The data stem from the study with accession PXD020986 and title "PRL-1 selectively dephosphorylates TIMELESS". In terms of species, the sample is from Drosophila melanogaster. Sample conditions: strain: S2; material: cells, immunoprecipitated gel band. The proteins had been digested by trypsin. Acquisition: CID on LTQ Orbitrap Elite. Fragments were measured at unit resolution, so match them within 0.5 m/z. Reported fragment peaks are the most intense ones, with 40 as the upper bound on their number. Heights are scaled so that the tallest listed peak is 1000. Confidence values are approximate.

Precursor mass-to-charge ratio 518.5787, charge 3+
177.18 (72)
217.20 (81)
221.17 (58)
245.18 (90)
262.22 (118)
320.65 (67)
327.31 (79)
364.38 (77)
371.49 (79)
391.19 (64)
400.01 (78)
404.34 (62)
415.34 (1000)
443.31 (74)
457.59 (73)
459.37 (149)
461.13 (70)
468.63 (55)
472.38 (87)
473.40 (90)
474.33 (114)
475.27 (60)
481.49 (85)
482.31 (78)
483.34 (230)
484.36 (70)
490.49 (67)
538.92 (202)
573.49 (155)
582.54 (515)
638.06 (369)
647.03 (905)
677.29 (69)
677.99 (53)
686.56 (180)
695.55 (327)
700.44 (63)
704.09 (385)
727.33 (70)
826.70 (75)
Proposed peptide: FNESS[Formyl]YASHVSAVK
Assignment confidence: 0.75
Runners-up: FNES[Formyl]SYASHVSAVK (0.05); FNESSYAS[Formyl]HVSAVK (0.05); anything else (0.15)
Too few site-determining ions to place the modification firmly.
Source protein: Protein timeless (tim, P49021)
Organism: Drosophila melanogaster
Peak identities (first sequence): 404.34 is y4, 320.65 is y6(2+), 727.33 is y7, 364.38 is y7(2+), 400.01 is y8(2+), 481.49 is y9(2+), 538.92 is y10(2+), 582.54 is y11(2+), 647.03 is y12(2+), 704.09 is y13(2+), 262.22 is b2, 391.19 is b3, 457.59 is b8(2+), 472.38 is y9-18(2+), 573.49 is y11-18(2+), 245.18 is b2-17, 461.13 is b4-17